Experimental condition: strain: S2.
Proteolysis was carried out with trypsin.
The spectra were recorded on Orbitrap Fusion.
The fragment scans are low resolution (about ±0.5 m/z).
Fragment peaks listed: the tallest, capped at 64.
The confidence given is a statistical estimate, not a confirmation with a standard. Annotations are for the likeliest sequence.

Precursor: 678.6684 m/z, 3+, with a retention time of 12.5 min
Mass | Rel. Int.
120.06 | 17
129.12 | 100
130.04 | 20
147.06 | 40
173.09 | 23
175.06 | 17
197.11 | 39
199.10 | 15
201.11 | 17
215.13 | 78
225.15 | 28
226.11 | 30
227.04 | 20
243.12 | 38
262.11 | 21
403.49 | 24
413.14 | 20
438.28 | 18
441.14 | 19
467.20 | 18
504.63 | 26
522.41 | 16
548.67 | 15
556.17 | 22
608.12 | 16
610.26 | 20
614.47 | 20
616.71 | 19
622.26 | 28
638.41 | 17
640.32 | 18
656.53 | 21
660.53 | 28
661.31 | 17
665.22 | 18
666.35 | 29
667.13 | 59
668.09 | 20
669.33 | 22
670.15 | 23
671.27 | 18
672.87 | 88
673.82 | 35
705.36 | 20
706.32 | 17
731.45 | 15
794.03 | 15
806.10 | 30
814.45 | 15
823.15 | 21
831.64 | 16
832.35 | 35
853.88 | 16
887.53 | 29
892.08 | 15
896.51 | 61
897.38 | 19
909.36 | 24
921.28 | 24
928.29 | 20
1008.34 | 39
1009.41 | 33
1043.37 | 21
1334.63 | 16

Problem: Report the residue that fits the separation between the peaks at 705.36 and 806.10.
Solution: The distance between the peaks is 100.74, which fits the residue mass of threonine (T), 101.05.

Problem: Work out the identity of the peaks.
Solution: {"y1-H2O": 129.12, "y1": 147.06, "a2": 215.13, "b2": 243.12, "y2": 262.11, "y11^3": 413.14, "b4-H2O": 441.14, "y9^2 or b9-H2O^2": 504.63, "b5-NH3": 556.17, "b12^2": 665.22, "y12^2": 667.13, "precursor-H2O^3": 672.87, "y6": 705.36, "y13^2": 731.45, "y7": 806.10, "y15^2": 832.35, "y16^2": 896.51, "b8-H2O": 909.36, "y8": 921.28, "y9": 1008.34}

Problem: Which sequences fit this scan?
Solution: ELESNKPEVSDTSDKLDK
Estimated confidence: secure, 99%
Other possibilities: none found

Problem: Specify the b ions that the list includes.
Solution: b2 and b12.

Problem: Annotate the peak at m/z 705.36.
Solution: At m/z 705.36 the ion is y6, which denotes the last 6 residues (SDKLDK), charge 1+.

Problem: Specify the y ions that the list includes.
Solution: y1, y2, y6, y7, y8, y9, y11, y12, y13, y15 and y16.

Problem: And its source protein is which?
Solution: RE13191p (CG13730, Q8SY16, Drosophila melanogaster), residues 401 to 418; number of other genes with the same peptide: 1.